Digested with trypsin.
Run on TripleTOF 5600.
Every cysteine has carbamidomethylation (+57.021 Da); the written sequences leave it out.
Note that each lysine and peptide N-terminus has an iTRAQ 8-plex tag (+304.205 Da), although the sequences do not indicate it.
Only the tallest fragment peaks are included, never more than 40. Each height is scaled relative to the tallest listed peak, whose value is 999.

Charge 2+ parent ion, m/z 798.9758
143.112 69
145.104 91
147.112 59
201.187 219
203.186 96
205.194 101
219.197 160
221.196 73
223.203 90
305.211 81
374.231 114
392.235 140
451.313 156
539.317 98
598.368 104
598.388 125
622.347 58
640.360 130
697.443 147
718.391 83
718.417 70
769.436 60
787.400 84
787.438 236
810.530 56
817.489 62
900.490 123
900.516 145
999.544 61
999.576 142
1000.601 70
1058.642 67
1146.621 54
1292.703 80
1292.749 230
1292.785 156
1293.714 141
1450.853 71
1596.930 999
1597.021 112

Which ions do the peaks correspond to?
451.31 y1, 598.39 y2, 697.44 y3, 810.53 y4, 1058.64 y6, 539.32 b2, 640.36 b3, 787.44 b4, 900.52 b5, 999.58 b6, 622.35 b3-H2O, 305.21 tag ion

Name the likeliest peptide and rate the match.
{"SFTFIVFK": "99%"}

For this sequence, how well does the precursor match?
The error is -10.4 ppm relative to the theoretical m/z of 798.9841.

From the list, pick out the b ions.
b2, b3, b4, b5 and b6.